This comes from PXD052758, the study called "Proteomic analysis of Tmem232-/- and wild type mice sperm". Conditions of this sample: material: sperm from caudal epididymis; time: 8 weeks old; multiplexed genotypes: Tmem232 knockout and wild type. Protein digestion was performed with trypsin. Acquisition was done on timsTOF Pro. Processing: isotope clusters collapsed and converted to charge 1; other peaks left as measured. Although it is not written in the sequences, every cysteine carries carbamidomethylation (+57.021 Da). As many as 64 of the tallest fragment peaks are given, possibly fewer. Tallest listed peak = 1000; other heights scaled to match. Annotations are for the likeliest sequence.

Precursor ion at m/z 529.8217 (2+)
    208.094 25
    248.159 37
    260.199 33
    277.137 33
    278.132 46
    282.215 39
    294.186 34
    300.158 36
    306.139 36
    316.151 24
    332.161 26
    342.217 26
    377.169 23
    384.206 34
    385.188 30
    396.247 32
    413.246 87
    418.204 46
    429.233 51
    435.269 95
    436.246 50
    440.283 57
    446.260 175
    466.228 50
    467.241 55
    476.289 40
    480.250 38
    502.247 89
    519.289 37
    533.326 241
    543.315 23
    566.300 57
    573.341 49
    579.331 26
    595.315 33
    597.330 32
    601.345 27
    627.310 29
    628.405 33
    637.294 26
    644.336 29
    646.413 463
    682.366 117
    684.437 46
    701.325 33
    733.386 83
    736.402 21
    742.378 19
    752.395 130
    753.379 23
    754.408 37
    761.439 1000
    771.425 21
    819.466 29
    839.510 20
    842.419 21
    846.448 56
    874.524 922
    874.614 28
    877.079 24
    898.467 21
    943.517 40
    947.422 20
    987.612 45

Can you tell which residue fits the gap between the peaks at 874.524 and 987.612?
Here the gap is 113.088, a match for leucine or isoleucine (L/I) with its residue mass of 113.084.

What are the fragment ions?
mz,ion
260.20,y(2)
413.25,b(4)
533.33,y(5)
628.41,y(6)-H2O
646.41,y(6)
761.44,y(7)
874.52,y(8)
987.61,y(9)

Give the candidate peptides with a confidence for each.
{"ALIDIVSSLK": "99%"}

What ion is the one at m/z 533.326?
For m/z 533.326, the assignment is y(5): the last 5 residues (VSSLK), charge 1+.

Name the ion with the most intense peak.
The m/z 761.439 peak is y(7), meaning the last 7 residues (DIVSSLK), charge 1+.